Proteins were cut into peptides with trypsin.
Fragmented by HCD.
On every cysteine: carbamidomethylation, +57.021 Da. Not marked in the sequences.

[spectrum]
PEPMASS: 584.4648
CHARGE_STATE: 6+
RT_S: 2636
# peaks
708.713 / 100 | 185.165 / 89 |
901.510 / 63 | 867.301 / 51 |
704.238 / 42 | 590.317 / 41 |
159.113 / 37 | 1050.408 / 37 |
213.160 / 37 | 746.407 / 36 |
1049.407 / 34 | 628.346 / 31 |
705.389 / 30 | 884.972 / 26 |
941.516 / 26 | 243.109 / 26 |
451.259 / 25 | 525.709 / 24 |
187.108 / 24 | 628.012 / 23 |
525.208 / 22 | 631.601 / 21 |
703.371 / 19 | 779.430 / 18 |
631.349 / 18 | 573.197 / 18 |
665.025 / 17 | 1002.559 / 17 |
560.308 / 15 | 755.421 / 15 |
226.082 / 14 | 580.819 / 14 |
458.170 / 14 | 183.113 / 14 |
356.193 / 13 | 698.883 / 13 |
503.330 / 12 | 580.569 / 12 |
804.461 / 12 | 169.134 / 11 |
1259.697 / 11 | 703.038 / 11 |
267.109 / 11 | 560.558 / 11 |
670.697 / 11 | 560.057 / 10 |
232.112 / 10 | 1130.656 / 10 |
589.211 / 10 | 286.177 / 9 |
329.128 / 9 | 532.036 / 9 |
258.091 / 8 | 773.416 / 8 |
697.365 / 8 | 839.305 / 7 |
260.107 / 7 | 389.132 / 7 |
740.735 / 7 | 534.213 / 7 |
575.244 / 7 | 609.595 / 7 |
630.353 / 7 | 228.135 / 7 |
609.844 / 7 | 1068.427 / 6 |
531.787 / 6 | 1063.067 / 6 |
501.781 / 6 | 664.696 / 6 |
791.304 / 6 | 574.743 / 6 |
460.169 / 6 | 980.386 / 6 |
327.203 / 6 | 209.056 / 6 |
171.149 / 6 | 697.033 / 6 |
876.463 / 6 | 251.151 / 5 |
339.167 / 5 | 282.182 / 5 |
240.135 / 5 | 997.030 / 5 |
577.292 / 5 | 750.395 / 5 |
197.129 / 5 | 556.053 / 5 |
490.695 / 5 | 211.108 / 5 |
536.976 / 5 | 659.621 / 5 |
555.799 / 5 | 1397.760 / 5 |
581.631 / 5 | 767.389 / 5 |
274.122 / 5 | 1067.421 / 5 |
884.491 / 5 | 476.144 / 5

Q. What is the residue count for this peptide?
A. 30 amino acid residues.

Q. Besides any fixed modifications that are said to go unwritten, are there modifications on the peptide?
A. No, none to report.

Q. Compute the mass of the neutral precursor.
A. 3500.745 Da [(m/z − 1.00728) × 6].

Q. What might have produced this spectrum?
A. MPCAEDYLSVVLNQLCVLHEKTPVSDRVTK (confidence 0.99)

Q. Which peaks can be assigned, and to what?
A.
  159.113 SV-CO internal
  169.134 PV-CO internal
  185.165 VL-CO internal
  187.108 SV internal
  197.129 PV internal
  213.160 VL internal
  228.135 LN internal
  232.112 CV-CO internal
  243.109 NQ internal
  251.151 LH internal
  258.091 PC internal
  260.107 CV internal
  267.109 HE internal
  274.122 LC internal
  286.177 SVV internal
  327.203 VLN internal
  329.128 PCA internal
  356.193 LNQ internal
  389.132 b3
  451.259 y8^2
  458.170 PCAE internal
  460.169 b4
  476.144 CAED internal
  501.781 y9^2
  503.330 y4
  536.976 y14^3
  573.197 PCAED internal
  581.631 prec-NH3^6
  589.211 b5
  590.317 y15^3
  628.012 y16^3
  628.346 y16^3 isotope
  630.353 y11^2
  670.697 y17^3
  698.883 y12^2
  704.238 b6
  705.389 y6
  708.713 y18^3
  746.407 y19^3
  755.421 y13^2
  779.430 y20^3
  804.461 y7
  839.305 a7
  867.301 b7
  876.463 y15-NH3^2
  884.491 y8-NH3
  884.972 y15^2
  901.510 y8
  941.516 y16^2
  980.386 b8
  997.030 y17-NH3^2
  1002.559 y9
  1049.407 b9-H2O
  1050.408 b9-H2O isotope
  1067.421 b9
  1130.656 y10
  1259.697 y11

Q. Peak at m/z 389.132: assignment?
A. m/z 389.132 = b3; the first 3 residues (MPC), charge 1+.

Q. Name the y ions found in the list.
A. y4, y6, y7, y8, y9, y10, y11, y12, y13, y14, y15, y16, y17, y18, y19 and y20.